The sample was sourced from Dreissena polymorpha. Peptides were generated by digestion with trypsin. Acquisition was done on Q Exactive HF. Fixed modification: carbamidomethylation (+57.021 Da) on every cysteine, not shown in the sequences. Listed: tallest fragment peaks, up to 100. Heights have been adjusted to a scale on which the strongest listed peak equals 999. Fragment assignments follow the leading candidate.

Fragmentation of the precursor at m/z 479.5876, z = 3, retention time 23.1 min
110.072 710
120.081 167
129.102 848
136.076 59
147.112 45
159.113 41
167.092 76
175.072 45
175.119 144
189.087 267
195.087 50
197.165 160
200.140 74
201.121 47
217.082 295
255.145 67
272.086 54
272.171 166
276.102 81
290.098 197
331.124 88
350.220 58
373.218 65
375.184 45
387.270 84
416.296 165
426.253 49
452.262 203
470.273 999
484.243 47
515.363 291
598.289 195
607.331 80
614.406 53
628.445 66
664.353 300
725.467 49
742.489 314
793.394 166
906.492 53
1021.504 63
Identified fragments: 175.119 (y1 +R) | 272.171 (y2 +P) | 373.218 (y3 +T) | 470.273 (y4 +P) | 607.331 (y5 +H) | 664.353 (y6 +G) | 793.394 (y7 +E) | 1021.504 (y9 +DL) | 598.289 (y11++ +SS) | 484.243 (b9++) | 255.145 (y2-NH3) | 452.262 (y4-H2O) | 167.092 (int. GH-CO) | 175.072 (int. SS) | 195.087 (int. GH) | 201.121 (int. LS) | 272.086 (int. SSD-H2O) | 290.098 (int. SSD) | 110.072 (imm. H)
Possible peptides: {"KLSSDLEGHPTPR": "99%"}
Modifications: none | Formula: C61H101N19O21 | Precursor error: -0.7 ppm | Share of listed intensity explained: 52% | Residues whose order the peaks leave open: K1-L2, D5-L6